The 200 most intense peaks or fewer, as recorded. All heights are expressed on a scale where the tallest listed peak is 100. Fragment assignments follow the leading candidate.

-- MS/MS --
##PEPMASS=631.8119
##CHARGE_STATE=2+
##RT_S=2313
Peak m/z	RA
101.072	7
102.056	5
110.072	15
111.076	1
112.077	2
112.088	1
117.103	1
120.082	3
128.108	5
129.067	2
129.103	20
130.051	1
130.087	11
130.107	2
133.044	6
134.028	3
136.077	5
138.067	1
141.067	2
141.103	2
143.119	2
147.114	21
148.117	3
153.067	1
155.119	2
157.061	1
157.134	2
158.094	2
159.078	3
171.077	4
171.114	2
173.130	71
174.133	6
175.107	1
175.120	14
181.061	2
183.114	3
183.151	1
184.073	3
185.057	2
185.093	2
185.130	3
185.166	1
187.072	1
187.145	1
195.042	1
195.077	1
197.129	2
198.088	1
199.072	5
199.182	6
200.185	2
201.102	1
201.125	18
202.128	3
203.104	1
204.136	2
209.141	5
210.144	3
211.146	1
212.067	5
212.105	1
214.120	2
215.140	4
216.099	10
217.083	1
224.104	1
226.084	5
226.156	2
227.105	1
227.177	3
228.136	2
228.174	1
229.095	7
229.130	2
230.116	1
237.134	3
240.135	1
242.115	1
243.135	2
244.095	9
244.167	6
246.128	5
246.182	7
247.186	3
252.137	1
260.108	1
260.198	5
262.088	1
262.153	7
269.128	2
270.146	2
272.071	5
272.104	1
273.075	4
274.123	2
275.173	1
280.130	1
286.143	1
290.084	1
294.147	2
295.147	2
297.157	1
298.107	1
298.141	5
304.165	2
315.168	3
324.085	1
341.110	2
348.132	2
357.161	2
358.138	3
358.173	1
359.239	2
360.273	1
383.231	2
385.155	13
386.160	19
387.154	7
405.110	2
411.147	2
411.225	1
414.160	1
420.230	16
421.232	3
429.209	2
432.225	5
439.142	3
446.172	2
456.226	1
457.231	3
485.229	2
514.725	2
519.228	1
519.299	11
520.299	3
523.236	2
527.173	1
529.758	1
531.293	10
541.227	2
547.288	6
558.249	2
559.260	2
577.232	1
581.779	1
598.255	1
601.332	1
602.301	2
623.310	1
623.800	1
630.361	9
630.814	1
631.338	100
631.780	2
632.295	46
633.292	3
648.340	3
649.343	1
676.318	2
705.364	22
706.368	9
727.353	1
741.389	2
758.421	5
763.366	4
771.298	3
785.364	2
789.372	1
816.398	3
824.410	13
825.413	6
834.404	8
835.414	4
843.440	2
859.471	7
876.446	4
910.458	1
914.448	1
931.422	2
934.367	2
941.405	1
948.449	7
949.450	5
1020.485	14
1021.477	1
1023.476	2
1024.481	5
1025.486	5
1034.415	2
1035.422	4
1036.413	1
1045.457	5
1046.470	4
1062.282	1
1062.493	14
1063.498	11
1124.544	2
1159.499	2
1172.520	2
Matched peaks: 102.056 [imm(E)], 129.103 [y1-H2O], 130.087 [y1-NH3], 130.107 [y1-H2O 13C], 133.044 [imm(C(cam))], 147.114 [y1], 148.117 [y1 13C], 173.130 [a2], 174.133 [a2 13C], 183.114 [b2-H2O], 201.125 [b2], 202.128 [b2 13C], 260.198 [y2], 286.143 [int GEV], 297.157 [b3-H2O], 298.141 [b3-NH3], 315.168 [b3], 358.138 [int NNE], 420.230 [y3], 421.232 [y3 13C], 429.209 [b4], 446.172 [int GEVC(cam)], 519.299 [y4], 520.299 [y4 13C], 523.236 [y9-NH3++], 541.227 [b5-NH3], 598.255 [b6-NH3], 648.340 [y5], 649.343 [y5 13C], 705.364 [y6], 706.368 [y6 13C], 816.398 [y7-H2O], 834.404 [y7], 835.414 [y7 13C], 931.422 [y8-NH3], 948.449 [y8], 949.450 [y8 13C], 1062.493 [y9], 1063.498 [y9 13C]
Peptide matches: {"TVNNEGEVC(cam)IK": "99%"}
Explained intensity: 34%; Source protein: Long-chain-fatty-acid--CoA ligase 5 (ACSL5, Q9ULC5); Organism: Homo sapiens; Measured neutral mass: 1261.609 Da

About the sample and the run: The specimen is from Homo sapiens. The sample: method: Q Exactive, LC-MS/MS. Spectra were acquired by HCD fragmentation.